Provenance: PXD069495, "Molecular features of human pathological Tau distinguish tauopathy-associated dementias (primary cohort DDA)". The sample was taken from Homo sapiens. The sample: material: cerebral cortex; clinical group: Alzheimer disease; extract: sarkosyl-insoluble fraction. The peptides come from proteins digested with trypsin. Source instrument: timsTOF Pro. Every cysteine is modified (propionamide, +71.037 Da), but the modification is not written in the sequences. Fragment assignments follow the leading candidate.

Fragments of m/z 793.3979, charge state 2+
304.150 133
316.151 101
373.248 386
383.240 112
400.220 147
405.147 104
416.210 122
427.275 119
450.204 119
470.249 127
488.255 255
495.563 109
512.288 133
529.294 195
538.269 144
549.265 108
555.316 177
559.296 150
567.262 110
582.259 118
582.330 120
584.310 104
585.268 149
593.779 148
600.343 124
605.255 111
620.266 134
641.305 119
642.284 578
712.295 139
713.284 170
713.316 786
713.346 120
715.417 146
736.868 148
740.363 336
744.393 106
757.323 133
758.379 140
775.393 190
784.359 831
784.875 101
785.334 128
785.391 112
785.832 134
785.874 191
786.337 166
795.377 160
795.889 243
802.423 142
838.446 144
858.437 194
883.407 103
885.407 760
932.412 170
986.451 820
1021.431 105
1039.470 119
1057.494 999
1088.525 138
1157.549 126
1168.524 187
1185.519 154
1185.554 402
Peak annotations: 304.15 = y3+; 585.27 = y6+; 642.28 = y7+; 713.32 = y8+; 784.36 = y9+; 885.41 = y10+; 986.45 = y11+; 1057.49 = y12+; 1185.55 = y13+; 529.29 = b5+; 600.34 = b6+; 802.42 = b8+; 567.26 = y6-H2O+; 1039.47 = y12-H2O+; 1168.52 = y13-NH3+; 641.31 = y14-NH3++; 582.33 = b6-H2O+; 785.39 = b8-NH3+; 784.88 = parent-NH3++; 400.22 = internal SIQA
Leading candidate: ISSIQATTAAGSGHPTS
Confidence: 0.99
Modified residues: none
Molecular formula: C65H108N20O26
Theoretical neutral mass: 1584.7744 Da
Precursor mass error: +4.3 ppm
Explained intensity: 51%
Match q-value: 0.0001
Source protein: Transketolase (TKT, P29401)
Location: 24-40
Specificity: one end was not made by the enzyme
Stretches of unproven order: I1-I4, S12-H14, P15-S17